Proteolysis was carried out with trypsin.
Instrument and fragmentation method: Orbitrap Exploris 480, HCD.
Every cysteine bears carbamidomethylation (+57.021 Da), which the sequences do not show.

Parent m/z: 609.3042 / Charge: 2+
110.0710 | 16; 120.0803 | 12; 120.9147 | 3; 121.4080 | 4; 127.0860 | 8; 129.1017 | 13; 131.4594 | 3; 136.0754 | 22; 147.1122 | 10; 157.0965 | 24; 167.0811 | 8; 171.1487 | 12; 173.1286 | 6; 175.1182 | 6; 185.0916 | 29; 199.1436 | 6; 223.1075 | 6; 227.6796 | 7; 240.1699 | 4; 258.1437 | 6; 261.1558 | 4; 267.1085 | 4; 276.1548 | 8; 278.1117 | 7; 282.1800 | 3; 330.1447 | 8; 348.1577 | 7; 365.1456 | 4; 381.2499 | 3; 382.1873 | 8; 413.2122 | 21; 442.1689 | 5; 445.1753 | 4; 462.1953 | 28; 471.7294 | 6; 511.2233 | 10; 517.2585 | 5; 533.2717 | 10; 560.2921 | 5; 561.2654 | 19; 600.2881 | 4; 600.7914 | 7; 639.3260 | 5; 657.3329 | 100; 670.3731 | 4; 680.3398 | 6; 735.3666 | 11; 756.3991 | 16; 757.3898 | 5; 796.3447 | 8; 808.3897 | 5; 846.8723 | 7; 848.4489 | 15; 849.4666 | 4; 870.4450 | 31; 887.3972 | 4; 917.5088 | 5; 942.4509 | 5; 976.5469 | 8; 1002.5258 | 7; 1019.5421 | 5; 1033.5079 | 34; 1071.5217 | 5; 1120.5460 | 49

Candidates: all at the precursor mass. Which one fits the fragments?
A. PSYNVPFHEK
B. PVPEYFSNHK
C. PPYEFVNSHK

A - PSYNVPFHEK.

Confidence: 99%
Ion assignments: y1 = 147.1122 | y2 = 276.1548 | y3 = 413.2122 | y5 = 657.3329 | y6 = 756.3991 | y7 = 870.4450 | y8 = 1033.5079 | y8^2 = 517.2585 | y9 = 1120.5460 | b2 = 185.0916 | b3 = 348.1577 | b4 = 462.1953 | b5 = 561.2654 | b8 = 942.4509 | b8^2 = 471.7294 | y1-18 = 129.1017 | y2-18 = 258.1437 | y5-18 = 639.3260 | b2-18 = 167.0811 | b3-18 = 330.1447 | b4-17 = 445.1753 | a2 = 157.0965 | a5 = 533.2717 | prec-18^2 = 600.2881 | prec-17^2 = 600.7914 | HE internal = 267.1085 | YN internal = 278.1117 | SYN internal = 365.1456 | PFH internal = 382.1873 | imm. H = 110.0710 | imm. F = 120.0803 | imm. Y = 136.0754